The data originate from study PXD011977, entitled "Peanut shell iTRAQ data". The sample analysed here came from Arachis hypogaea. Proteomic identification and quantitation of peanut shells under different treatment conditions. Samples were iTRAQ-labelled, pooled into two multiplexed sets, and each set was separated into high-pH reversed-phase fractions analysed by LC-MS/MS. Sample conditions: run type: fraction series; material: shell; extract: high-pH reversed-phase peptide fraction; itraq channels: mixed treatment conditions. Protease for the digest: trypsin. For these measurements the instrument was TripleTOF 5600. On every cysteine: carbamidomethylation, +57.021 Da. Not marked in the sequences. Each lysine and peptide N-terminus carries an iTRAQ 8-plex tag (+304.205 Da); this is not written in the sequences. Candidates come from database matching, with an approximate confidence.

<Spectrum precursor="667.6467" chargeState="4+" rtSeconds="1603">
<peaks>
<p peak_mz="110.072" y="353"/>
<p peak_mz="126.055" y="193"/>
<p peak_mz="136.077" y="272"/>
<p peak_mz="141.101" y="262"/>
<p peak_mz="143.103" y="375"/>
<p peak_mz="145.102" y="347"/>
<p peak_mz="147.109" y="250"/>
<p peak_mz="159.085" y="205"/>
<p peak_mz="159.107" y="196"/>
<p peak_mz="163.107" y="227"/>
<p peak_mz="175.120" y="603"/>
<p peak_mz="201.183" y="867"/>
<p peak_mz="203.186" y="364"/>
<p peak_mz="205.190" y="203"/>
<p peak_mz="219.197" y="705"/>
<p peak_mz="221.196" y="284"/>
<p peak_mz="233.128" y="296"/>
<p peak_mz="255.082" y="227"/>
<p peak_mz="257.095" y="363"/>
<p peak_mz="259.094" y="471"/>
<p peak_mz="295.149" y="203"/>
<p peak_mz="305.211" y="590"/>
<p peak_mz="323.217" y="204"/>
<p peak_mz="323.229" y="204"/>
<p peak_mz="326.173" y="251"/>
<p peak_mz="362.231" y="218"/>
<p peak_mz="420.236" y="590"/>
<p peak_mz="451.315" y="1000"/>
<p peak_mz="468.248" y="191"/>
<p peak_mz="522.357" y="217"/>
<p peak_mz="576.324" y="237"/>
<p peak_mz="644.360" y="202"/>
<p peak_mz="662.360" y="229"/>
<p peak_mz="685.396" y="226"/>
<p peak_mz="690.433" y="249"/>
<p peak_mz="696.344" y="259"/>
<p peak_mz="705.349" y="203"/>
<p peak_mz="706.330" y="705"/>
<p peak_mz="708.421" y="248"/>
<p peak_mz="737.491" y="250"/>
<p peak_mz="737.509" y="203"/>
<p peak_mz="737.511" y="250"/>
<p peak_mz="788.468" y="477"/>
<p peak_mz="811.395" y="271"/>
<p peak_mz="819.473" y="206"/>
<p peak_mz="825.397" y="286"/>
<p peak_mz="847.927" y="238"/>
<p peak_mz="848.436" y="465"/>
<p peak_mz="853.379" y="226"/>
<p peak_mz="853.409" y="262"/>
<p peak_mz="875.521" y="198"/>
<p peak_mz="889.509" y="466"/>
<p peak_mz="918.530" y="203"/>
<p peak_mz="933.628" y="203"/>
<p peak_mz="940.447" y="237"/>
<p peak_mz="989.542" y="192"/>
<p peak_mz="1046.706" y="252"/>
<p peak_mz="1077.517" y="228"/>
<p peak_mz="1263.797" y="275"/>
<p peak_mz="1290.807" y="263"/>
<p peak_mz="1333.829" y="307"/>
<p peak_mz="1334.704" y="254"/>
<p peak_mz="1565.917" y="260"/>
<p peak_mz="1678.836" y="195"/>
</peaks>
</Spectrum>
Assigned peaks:
- y_1 +K, 451.315
- y_2 +A, 522.357
- y_4 +DA, 708.421
- b_1 +K, 737.511
- b_3 +PV, 933.628
- b_4 +I, 1046.706
- b_7^2 +FAD, 690.433
- b_9 +GE, 1565.917
- b_11^2 +AL, 875.521
- intact tag, 305.211
Rank 1: KPVIFADGEALPLDAAK, probable
Monoisotopic mass: 2666.5775 Da | Precursor mass error: -7.4 ppm | Explained intensity: 17% | Cleavages seen: 9 of 16 | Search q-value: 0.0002 | Stretches of unproven order: P2-V3, F5-D7, G8-E9, A10-L11, P12-L13, D14-A15